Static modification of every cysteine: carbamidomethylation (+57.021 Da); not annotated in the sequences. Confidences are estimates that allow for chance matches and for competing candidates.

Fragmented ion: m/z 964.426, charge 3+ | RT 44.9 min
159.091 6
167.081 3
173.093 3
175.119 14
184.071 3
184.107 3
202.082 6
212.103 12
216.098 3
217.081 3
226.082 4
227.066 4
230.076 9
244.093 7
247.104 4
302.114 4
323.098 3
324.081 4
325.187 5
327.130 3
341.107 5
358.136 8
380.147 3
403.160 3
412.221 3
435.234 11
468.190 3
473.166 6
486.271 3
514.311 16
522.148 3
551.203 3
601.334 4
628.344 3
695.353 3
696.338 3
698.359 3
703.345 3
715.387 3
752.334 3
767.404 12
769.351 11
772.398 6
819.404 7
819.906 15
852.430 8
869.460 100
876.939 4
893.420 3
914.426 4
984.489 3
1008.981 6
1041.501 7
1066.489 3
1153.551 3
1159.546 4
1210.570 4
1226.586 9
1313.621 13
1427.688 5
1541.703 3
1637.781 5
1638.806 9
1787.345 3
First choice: NDQDTWDYTN[Deamidated]PNLSGQGDPGSNPNKR 0.60; alternatively NDQDTWDYTNPN[Deamidated]LSGQGDPGSNPNKR 0.25; alternatively anything else 0.15
Protein match: Heterogeneous nuclear ribonucleoprotein L (Hnrnpl, Q8R081) | Position in protein: 275-300 | Organism: Mus musculus
Explained peaks for the leading candidate: 869.460 is y8, 514.311 is y4, 175.119 is y1, 1313.621 is y13, 212.103 is internal PN, 435.234 is y8++, 230.076 is b2, 1226.586 is y12, 852.430 is y8-NH3, 358.136 is b3, 244.093 is internal DQ, 1041.501 is y10, 819.404 is y16++, 1008.981 is y19++, 202.082 is a2, 159.091 is imm(W), 473.166 is b4, 772.398 is y7, 325.187 is internal PNL, 341.107 is b3-NH3, 1637.781 is y16, 302.114 is internal WD, 217.081 is internal DT, 216.098 is internal DQ-CO, 380.147 is internal DYT, 1066.489 is y20++, 715.387 is y6, 327.130 is internal N[Deamidated]PN, 184.107 is internal PN-CO, 984.489 is y9, 403.160 is internal DTW, 628.344 is y5, 698.359 is y6-NH3, 412.221 is internal PNLS

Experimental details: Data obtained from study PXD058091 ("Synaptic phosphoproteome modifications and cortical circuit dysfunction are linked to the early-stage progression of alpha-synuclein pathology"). The sample was obtained from Mus musculus. Cortex homogenized in ammonium bicarbonate with inhibitors, acetone precipitated, reduced/alkylated (iodoethanol), barocycler trypsin digestion, C18 desalting, PolyMAC phosphopeptide enrichment; nanoLC C18 160-min gradient, Orbitrap Fusion Lumos DDA HCD. Experimental condition: strain: C57; material: sensorimotor cortex homogenate; treatment: monomeric alpha-synuclein (control); time: 3 months post-injection; extract: phosphopeptide enrichment (PolyMAC). Proteolysis was carried out with trypsin. Spectra were acquired by HCD fragmentation; the instrument was Orbitrap Fusion Lumos.